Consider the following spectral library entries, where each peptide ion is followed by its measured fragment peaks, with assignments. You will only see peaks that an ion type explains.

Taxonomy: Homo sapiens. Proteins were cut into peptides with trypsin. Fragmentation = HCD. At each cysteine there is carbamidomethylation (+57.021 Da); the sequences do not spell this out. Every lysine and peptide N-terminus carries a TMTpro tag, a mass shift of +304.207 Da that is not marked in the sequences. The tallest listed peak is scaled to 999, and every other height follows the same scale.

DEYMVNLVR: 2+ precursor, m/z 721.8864
  [1169.5837 47] b7+
  [1056.4995 262] b6+
  [1023.5276 999] y8+
  [1005.5166 49] y8-H2O+
  [942.4572 183] b5+
  [894.4856 289] y7+
  [843.3885 479] b4+
  [815.3966 43] a4+
  [731.4217 68] y6+
  [712.3478 396] b3+
  [684.3555 45] a3+
  [600.3803 62] y5+
  [549.2856 155] b2+
  [501.3136 81] y4+
  [484.2867 126] y4-NH3+
  [424.1528 45] internal EYM
  [420.2429 152] b1+
  [387.2718 74] y3+
  [370.2450 38] y3-NH3+
  [345.1585 47] internal MVN
  [327.2025 62] internal VNL
  [305.2159 41] intact tag
  [293.1126 40] internal EY
  [274.1873 62] y2+
  [257.1607 91] y2-NH3+
  [228.1342 54] internal NL
  [214.1188 70] internal VN
  [200.1393 45] internal NL-CO
  [175.1189 795] y1+
  [158.0924 93] y1-NH3+
  [136.0755 88] immonium Y
  [112.0868 54] immonium R-NH3
Probability correct: 99%

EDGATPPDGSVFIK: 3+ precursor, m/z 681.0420
  [1213.5664 69] b10-H2O+
  [810.5408 57] y4+
  [778.3903 999] b5+
  [760.3798 406] b5-H2O+
  [750.3961 174] a5+
  [711.4728 553] y3+
  [677.3429 504] b4+
  [649.3474 165] a4+
  [632.3667 231] y9++
  [606.3059 142] b3+
  [564.4048 429] y2+
  [553.2614 63] internal PPDGSV
  [549.2849 146] b2+
  [454.1932 157] internal PPDGS
  [451.3213 899] y1+
  [434.2581 112] b1+
  [367.1614 121] internal PPDG
  [310.1398 126] internal PPD
  [305.2156 181] intact tag
  [270.1084 62] internal PDG
  [120.0808 381] immonium F
Probability correct: 99%

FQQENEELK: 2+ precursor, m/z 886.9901
  [1322.6573 386] b8+
  [1321.6923 156] y8+
  [1305.6385 110] b8-NH3+
  [1209.5712 696] b7+
  [1192.5513 104] b7-NH3+
  [1181.5787 139] a7+
  [1176.6117 99] y7-NH3+
  [1080.5298 441] b6+
  [1065.5743 269] y6+
  [1052.5342 136] a6+
  [1047.5638 81] y6-H2O+
  [951.4861 384] b5+
  [936.5345 413] y5+
  [919.5046 60] y5-NH3+
  [878.4762 172] p-NH3++
  [877.9814 71] p-H2O++
  [837.4436 565] b4+
  [822.4894 236] y4+
  [809.4467 160] a4+
  [804.4779 109] y4-H2O+
  [708.4013 465] b3+
  [693.4478 445] y3+
  [680.4065 151] a3+
  [675.4338 66] y3-H2O+
  [580.3428 591] b2+
  [564.4053 567] y2+
  [552.3476 137] a2+
  [452.2845 932] b1+
  [451.3212 999] y1+
  [424.2894 400] a1+
  [373.1341 54] internal ENE
  [305.2146 552] intact tag
  [257.1247 55] internal QQ
  [120.0806 74] immonium F
Probability correct: 99%

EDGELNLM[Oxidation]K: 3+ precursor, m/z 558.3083
  [962.4760 217] b6+
  [945.4506 30] b6-NH3+
  [944.4667 20] b6-H2O+
  [934.4799 36] a6+
  [848.4336 221] b5+
  [830.4207 20] b5-H2O+
  [825.4852 22] y4+
  [820.4376 55] a5+
  [808.4507 15] y4-NH3+
  [761.4850 36] y4-CH4SO+
  [735.3492 999] b4+
  [717.3394 51] b4-H2O+
  [711.4406 62] y3+
  [707.3538 190] a4+
  [647.4414 89] y3-CH4SO+
  [606.3069 202] b3+
  [598.3569 238] y2+
  [588.2972 15] b3-H2O+
  [580.3477 15] y2-H2O+
  [549.2854 185] b2+
  [534.3585 293] y2-CH4SO+
  [451.3216 537] y1+
  [434.2590 95] b1+
  [406.2634 14] a1+
  [356.2246 23] y3++
  [324.2250 56] y3-CH4SO++
  [305.2157 112] intact tag
  [299.6824 48] y2++
  [291.1692 17] y2-NH3++
  [267.6830 123] y2-CH4SO++
  [228.1342 92] internal LN
  [200.1393 82] internal LN-CO
  [187.0714 27] internal GE
Probability correct: 99%

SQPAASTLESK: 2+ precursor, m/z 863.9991
  [1318.7144 72] y10-NH3+
  [1276.6779 88] b10+
  [1207.6841 798] y9+
  [1189.6510 188] b9+
  [1110.6329 78] y8+
  [1060.6006 78] b8+
  [1042.5880 84] b8-H2O+
  [1039.5942 286] y7+
  [968.5584 343] y6+
  [947.5151 191] b7+
  [929.5005 118] b7-H2O+
  [881.5303 238] y5+
  [855.4857 115] p-NH3++
  [854.9926 73] p-H2O++
  [846.4639 202] b6+
  [818.4696 48] a6+
  [780.4811 222] y4+
  [759.4339 367] b5+
  [731.4355 66] a5+
  [688.3942 348] b4+
  [667.3954 387] y3+
  [660.4009 135] a4+
  [617.3608 59] b3+
  [538.3545 532] y2+
  [520.3073 999] b2+
  [502.2957 245] b2-H2O+
  [492.3116 373] a2+
  [451.3221 345] y1+
  [392.2486 629] b1+
  [364.2545 91] a1+
  [305.2160 298] intact tag
  [240.1344 49] internal PAA
Probability correct: 99%